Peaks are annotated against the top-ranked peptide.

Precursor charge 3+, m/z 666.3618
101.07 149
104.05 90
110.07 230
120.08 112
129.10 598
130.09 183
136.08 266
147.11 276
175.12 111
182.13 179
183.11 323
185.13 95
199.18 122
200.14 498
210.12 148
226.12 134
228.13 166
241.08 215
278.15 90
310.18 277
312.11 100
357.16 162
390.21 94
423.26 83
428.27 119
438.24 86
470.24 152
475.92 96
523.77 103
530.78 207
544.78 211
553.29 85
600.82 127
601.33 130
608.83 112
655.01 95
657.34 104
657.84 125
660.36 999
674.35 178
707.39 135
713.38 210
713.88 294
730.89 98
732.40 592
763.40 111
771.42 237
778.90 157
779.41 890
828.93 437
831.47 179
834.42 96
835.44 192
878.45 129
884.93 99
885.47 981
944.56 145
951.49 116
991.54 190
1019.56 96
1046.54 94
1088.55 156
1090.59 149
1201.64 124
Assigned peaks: 147.11 is y1, 310.18 is y2, 423.26 is y3, 779.41 is y6, 390.21 is y6 2+, 657.84 is y10 2+, 707.39 is y11 2+, 771.42 is y12 2+, 828.93 is y13 2+, 885.47 is y14 2+, 228.13 is b2, 553.29 is b9 2+, 129.10 is y1-H2O, 130.09 is y1-NH3, 210.12 is b2-H2O, 438.24 is b4-H2O, 951.49 is b8-NH3, 1088.55 is b9-NH3, 544.78 is b9-NH3 2+, 1201.64 is b10-NH3, 600.82 is b10-H2O 2+, 601.33 is b10-NH3 2+, 713.38 is b12-H2O 2+, 713.88 is b12-NH3 2+, 778.90 is b13-H2O 2+, 835.44 is b14-H2O 2+, 101.07 is a1, 200.14 is a2, 660.36 is p-H2O 3+, 226.12 is int(PQ), 357.16 is int(PQM), 470.24 is int(LPQM), 104.05 is Imm-M, 110.07 is Imm-H, 136.08 is Imm-Y
Hits:
#1 QVIDQVERHLPQMLYK (0.99)
Precursor error: +3.6 ppm
Share of listed intensity explained: 68%
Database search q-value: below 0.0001
Taxon: Akkermansia muciniphila
Order not fixed by the main ion series: Q1-V2, E7-H9, P11-M13

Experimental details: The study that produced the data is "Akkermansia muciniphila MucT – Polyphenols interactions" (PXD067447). Taxonomy: Akkermansia muciniphila ATCC BAA-835. Sample conditions: strain: MucT (ATCC BAA-835); material: cells; medium: basal medium; treatment: vehicle control; time: 21 h. The protease used was trypsin. For these measurements the instrument was Orbitrap Exploris 480 and fragmentation was done by HCD.